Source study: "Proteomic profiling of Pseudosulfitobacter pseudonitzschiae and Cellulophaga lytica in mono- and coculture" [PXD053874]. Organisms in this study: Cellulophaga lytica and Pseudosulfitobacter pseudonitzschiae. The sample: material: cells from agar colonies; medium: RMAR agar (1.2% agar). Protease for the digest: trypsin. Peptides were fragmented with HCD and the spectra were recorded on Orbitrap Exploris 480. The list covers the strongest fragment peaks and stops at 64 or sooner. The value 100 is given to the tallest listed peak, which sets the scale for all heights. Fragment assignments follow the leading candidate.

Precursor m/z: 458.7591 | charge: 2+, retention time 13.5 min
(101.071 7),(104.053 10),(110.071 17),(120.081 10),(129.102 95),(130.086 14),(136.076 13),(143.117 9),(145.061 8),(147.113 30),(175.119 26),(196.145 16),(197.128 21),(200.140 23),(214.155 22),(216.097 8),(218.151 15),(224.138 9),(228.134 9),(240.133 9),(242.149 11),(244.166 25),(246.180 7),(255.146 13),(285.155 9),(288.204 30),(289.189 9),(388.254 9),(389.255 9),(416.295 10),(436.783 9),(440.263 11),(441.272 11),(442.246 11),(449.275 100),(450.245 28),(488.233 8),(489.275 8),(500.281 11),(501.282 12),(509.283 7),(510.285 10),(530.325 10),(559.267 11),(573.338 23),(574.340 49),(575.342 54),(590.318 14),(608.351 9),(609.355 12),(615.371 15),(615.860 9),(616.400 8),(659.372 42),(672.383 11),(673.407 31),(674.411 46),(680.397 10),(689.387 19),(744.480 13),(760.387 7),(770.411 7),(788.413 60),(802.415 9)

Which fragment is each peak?
175.12 y1 +R
288.20 y2 +L
530.33 y4 +IE
659.37 y5 +E
788.41 y6 +E
770.41 y6-H2O
240.13 b2-H2O
450.25 precursor-NH3^2

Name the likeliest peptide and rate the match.
KEEIELR (very high, 99%)

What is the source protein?
Mandelate racemase/muconate lactonizing protein (Celly_2694, F0RAE8, Cellulophaga lytica), residues 171 to 177.